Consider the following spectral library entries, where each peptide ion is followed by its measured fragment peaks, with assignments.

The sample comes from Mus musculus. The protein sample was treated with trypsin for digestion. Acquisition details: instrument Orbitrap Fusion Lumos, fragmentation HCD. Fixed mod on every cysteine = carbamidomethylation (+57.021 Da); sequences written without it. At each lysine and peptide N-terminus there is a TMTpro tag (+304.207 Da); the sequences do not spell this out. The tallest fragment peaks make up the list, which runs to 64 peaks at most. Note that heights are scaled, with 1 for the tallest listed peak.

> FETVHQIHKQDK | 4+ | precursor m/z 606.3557
m/z 110.071 | rel 0.19 | label imm H
m/z 175.119 | rel 0.09
m/z 178.259 | rel 0.36
m/z 210.025 | rel 0.19
m/z 230.170 | rel 0.27
m/z 241.998 | rel 0.07
m/z 305.214 | rel 0.20 | label whole tag
m/z 323.225 | rel 0.10
m/z 388.289 | rel 0.10
m/z 410.250 | rel 0.06
m/z 426.775 | rel 0.19
m/z 451.320 | rel 0.28 | label y1
m/z 459.755 | rel 0.10 | label b5++
m/z 468.267 | rel 0.08
m/z 470.040 | rel 0.06
m/z 477.301 | rel 0.08
m/z 523.783 | rel 0.23 | label b6++
m/z 526.217 | rel 0.06
m/z 563.860 | rel 0.11 | label y4++
m/z 573.334 | rel 0.05
m/z 574.337 | rel 0.25
m/z 578.837 | rel 0.06
m/z 580.327 | rel 0.07 | label b7++
m/z 582.361 | rel 0.07
m/z 585.659 | rel 0.07
m/z 589.808 | rel 0.10
m/z 621.857 | rel 0.08
m/z 622.357 | rel 0.10
m/z 632.388 | rel 0.25 | label y5++
m/z 653.399 | rel 0.05
m/z 682.374 | rel 0.13 | label b3
m/z 688.932 | rel 0.10 | label y6++
m/z 693.409 | rel 0.06
m/z 694.408 | rel 0.12 | label y3
m/z 753.450 | rel 0.06 | label a4
m/z 755.099 | rel 0.07
m/z 756.099 | rel 0.15
m/z 763.429 | rel 0.06 | label b4-H2O
m/z 768.427 | rel 0.05
m/z 781.441 | rel 0.22 | label b4
m/z 793.935 | rel 0.08
m/z 794.431 | rel 0.11
m/z 819.492 | rel 0.06
m/z 821.943 | rel 0.05
m/z 828.455 | rel 0.08
m/z 828.950 | rel 0.20
m/z 829.953 | rel 0.46
m/z 830.455 | rel 0.87
m/z 830.957 | rel 1.00
m/z 844.453 | rel 0.06
m/z 918.504 | rel 0.06 | label b5
m/z 935.537 | rel 0.05
m/z 964.485 | rel 0.16
m/z 965.500 | rel 0.10
m/z 1054.593 | rel 0.07
m/z 1055.592 | rel 0.09
m/z 1056.599 | rel 0.09
m/z 1057.086 | rel 0.06
m/z 1079.519 | rel 0.06
m/z 1501.784 | rel 0.07
m/z 1502.777 | rel 0.07
m/z 1503.780 | rel 0.14
m/z 1506.811 | rel 0.08
m/z 1508.803 | rel 0.05
Est. probability: 99%

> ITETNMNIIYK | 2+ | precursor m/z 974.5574
m/z 103.058 | rel 0.06
m/z 103.991 | rel 0.06
m/z 104.069 | rel 0.06
m/z 106.969 | rel 0.06
m/z 110.071 | rel 0.19
m/z 110.295 | rel 0.07
m/z 135.520 | rel 0.08
m/z 135.645 | rel 0.08
m/z 136.076 | rel 0.08 | label imm Y
m/z 149.070 | rel 0.10
m/z 149.079 | rel 0.08
m/z 149.104 | rel 0.09
m/z 149.114 | rel 0.15
m/z 149.123 | rel 0.21
m/z 149.131 | rel 0.41
m/z 149.141 | rel 0.57
m/z 149.151 | rel 1.00
m/z 149.161 | rel 0.44
m/z 149.170 | rel 0.28
m/z 149.179 | rel 0.18
m/z 149.188 | rel 0.15
m/z 149.196 | rel 0.15
m/z 149.258 | rel 0.09
m/z 149.266 | rel 0.09
m/z 151.290 | rel 0.08
m/z 158.092 | rel 0.09
m/z 158.964 | rel 0.22
m/z 178.262 | rel 1.00
m/z 178.268 | rel 0.10
m/z 186.662 | rel 0.10
m/z 227.089 | rel 0.10
m/z 230.170 | rel 0.42
m/z 232.178 | rel 0.10
m/z 237.652 | rel 0.11
m/z 248.063 | rel 0.09
m/z 251.228 | rel 0.11
m/z 280.397 | rel 0.10
m/z 299.320 | rel 0.11
m/z 305.214 | rel 0.59 | label whole tag
m/z 319.152 | rel 0.11
m/z 323.224 | rel 0.16
m/z 341.812 | rel 0.11
m/z 376.335 | rel 0.12
m/z 390.304 | rel 0.48 | label a1
m/z 416.204 | rel 0.14
m/z 418.297 | rel 0.78 | label b1
m/z 423.239 | rel 0.14
m/z 451.320 | rel 0.75 | label y1
m/z 489.258 | rel 0.12
m/z 519.346 | rel 0.14 | label b2
m/z 594.784 | rel 0.18
m/z 614.382 | rel 0.71 | label y2
m/z 638.299 | rel 0.17
m/z 643.122 | rel 0.16
m/z 648.390 | rel 0.23 | label b3
m/z 705.625 | rel 0.13
m/z 727.468 | rel 0.31 | label y3
m/z 863.477 | rel 0.34 | label b5
m/z 994.523 | rel 0.25 | label b6
m/z 1010.099 | rel 0.12
m/z 1108.563 | rel 0.51 | label b7
m/z 1221.651 | rel 0.15 | label b8
m/z 1222.653 | rel 0.26
m/z 1531.817 | rel 0.14
Est. probability: 99%

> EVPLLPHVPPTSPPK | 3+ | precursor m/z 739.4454
m/z 110.071 | rel 0.26 | label imm H
m/z 136.075 | rel 0.09
m/z 149.119 | rel 0.10
m/z 149.128 | rel 0.17
m/z 149.137 | rel 0.27
m/z 149.147 | rel 0.59
m/z 149.157 | rel 0.37
m/z 149.166 | rel 0.25
m/z 149.175 | rel 0.11
m/z 149.184 | rel 0.09
m/z 149.193 | rel 0.09
m/z 149.202 | rel 0.09
m/z 159.092 | rel 0.48
m/z 175.119 | rel 0.14
m/z 178.257 | rel 0.38
m/z 178.267 | rel 0.17
m/z 183.150 | rel 0.14
m/z 207.124 | rel 0.35 | label internal-PH-CO
m/z 227.103 | rel 0.22
m/z 230.171 | rel 0.26
m/z 235.119 | rel 0.37 | label internal-PH
m/z 305.215 | rel 0.33 | label whole tag
m/z 321.210 | rel 0.09
m/z 323.221 | rel 0.24 | label y3++
m/z 357.181 | rel 0.13
m/z 383.194 | rel 0.16 | label internal-PPTS
m/z 388.289 | rel 0.17
m/z 428.777 | rel 0.14
m/z 434.258 | rel 0.20 | label b1
m/z 451.320 | rel 0.75 | label y1
m/z 514.310 | rel 0.86 | label y7++
m/z 533.325 | rel 0.63 | label b2
m/z 545.834 | rel 0.22 | label b7++
m/z 548.376 | rel 0.28 | label y2
m/z 562.352 | rel 0.12
m/z 580.362 | rel 0.45
m/z 645.425 | rel 0.71 | label y3
m/z 657.412 | rel 0.11 | label internal-PLLPHV
m/z 662.327 | rel 0.12
m/z 679.433 | rel 0.21
m/z 717.943 | rel 0.09
m/z 721.439 | rel 0.15
m/z 726.438 | rel 0.13
m/z 726.686 | rel 0.09
m/z 732.459 | rel 0.13 | label y4
m/z 743.464 | rel 0.76 | label b4
m/z 792.515 | rel 0.20
m/z 795.457 | rel 0.09
m/z 796.460 | rel 0.09
m/z 828.552 | rel 0.14 | label a5
m/z 856.548 | rel 1.00 | label b5
m/z 873.503 | rel 0.09
m/z 881.530 | rel 0.09
m/z 899.380 | rel 0.32
m/z 930.556 | rel 0.19 | label y6
m/z 1012.506 | rel 0.08
m/z 1021.558 | rel 0.08
m/z 1027.609 | rel 0.39 | label y7
m/z 1073.539 | rel 0.09
m/z 1090.657 | rel 0.24 | label b7
m/z 1125.482 | rel 0.21
m/z 1126.484 | rel 0.22
m/z 1311.564 | rel 0.12
m/z 1322.810 | rel 0.22
Est. probability: 90%

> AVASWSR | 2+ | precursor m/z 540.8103
m/z 110.071 | rel 0.26
m/z 120.081 | rel 0.05
m/z 136.076 | rel 0.08
m/z 149.129 | rel 0.05
m/z 149.135 | rel 0.10
m/z 149.141 | rel 0.06
m/z 149.147 | rel 0.24
m/z 149.153 | rel 0.19
m/z 149.159 | rel 0.07
m/z 149.165 | rel 0.08
m/z 149.176 | rel 0.05
m/z 158.092 | rel 0.09 | label y1-NH3
m/z 159.092 | rel 0.23 | label imm W
m/z 175.119 | rel 0.25 | label y1
m/z 178.053 | rel 0.16
m/z 178.257 | rel 0.20
m/z 178.267 | rel 0.06
m/z 199.108 | rel 0.08
m/z 208.010 | rel 0.05
m/z 210.026 | rel 0.68
m/z 212.021 | rel 0.21
m/z 227.103 | rel 0.09
m/z 230.171 | rel 0.17
m/z 232.176 | rel 0.04
m/z 245.125 | rel 0.12 | label y2-NH3
m/z 301.059 | rel 0.04
m/z 302.061 | rel 0.05
m/z 305.214 | rel 0.10 | label whole tag
m/z 314.181 | rel 0.05
m/z 323.225 | rel 0.18
m/z 376.252 | rel 0.11 | label b1
m/z 379.211 | rel 0.05
m/z 388.290 | rel 0.04
m/z 418.746 | rel 0.05
m/z 426.775 | rel 0.06
m/z 431.205 | rel 0.04 | label y3-NH3
m/z 451.320 | rel 0.27
m/z 475.320 | rel 0.13 | label b2
m/z 508.342 | rel 0.05
m/z 523.072 | rel 0.06
m/z 531.807 | rel 0.15 | label parent-H2O++
m/z 546.360 | rel 0.15 | label b3
m/z 565.361 | rel 0.10
m/z 606.301 | rel 0.07 | label y5
m/z 615.380 | rel 0.08 | label b4-H2O
m/z 630.376 | rel 0.08
m/z 633.390 | rel 0.26 | label b4
m/z 705.371 | rel 0.07 | label y6
m/z 726.442 | rel 0.05
m/z 776.404 | rel 0.05
m/z 819.469 | rel 0.04 | label b5
m/z 851.448 | rel 0.10
m/z 903.456 | rel 0.09
m/z 905.470 | rel 0.08
m/z 906.468 | rel 0.13
m/z 908.473 | rel 0.09
m/z 920.479 | rel 0.55
m/z 923.488 | rel 0.80
m/z 924.492 | rel 1.00
m/z 926.495 | rel 0.66
m/z 949.476 | rel 0.06
m/z 951.486 | rel 0.07
m/z 952.486 | rel 0.09
m/z 954.494 | rel 0.05
Est. probability: 99%

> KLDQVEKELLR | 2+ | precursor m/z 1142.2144
m/z 108.166 | rel 0.05
m/z 109.382 | rel 0.04
m/z 111.226 | rel 0.05
m/z 120.359 | rel 0.06
m/z 120.791 | rel 0.05
m/z 122.970 | rel 0.05
m/z 138.185 | rel 0.06
m/z 150.942 | rel 0.08
m/z 155.900 | rel 0.06
m/z 161.279 | rel 0.06
m/z 175.119 | rel 0.14 | label y1
m/z 178.262 | rel 1.00
m/z 216.356 | rel 0.07
m/z 223.988 | rel 0.07
m/z 224.863 | rel 0.09
m/z 230.170 | rel 0.28
m/z 231.284 | rel 0.07
m/z 232.176 | rel 0.10
m/z 248.040 | rel 0.07
m/z 257.873 | rel 0.08
m/z 277.164 | rel 0.07
m/z 294.139 | rel 0.07
m/z 305.214 | rel 0.13 | label whole tag
m/z 339.580 | rel 0.07
m/z 401.285 | rel 0.11 | label y3
m/z 471.212 | rel 0.08
m/z 508.799 | rel 0.08
m/z 530.328 | rel 0.08 | label y4
m/z 737.519 | rel 0.28 | label b1
m/z 808.915 | rel 0.09
m/z 942.065 | rel 0.11 | label b8++
m/z 962.636 | rel 0.24 | label y5
m/z 965.629 | rel 0.33 | label b3
m/z 1031.264 | rel 0.11
m/z 1133.704 | rel 0.16 | label parent-NH3++
m/z 1288.361 | rel 0.09
m/z 1301.781 | rel 0.18 | label y8-NH3
m/z 1318.800 | rel 0.48 | label y8
m/z 1433.846 | rel 0.11 | label y9
m/z 1546.912 | rel 0.14 | label y10
Est. probability: 99%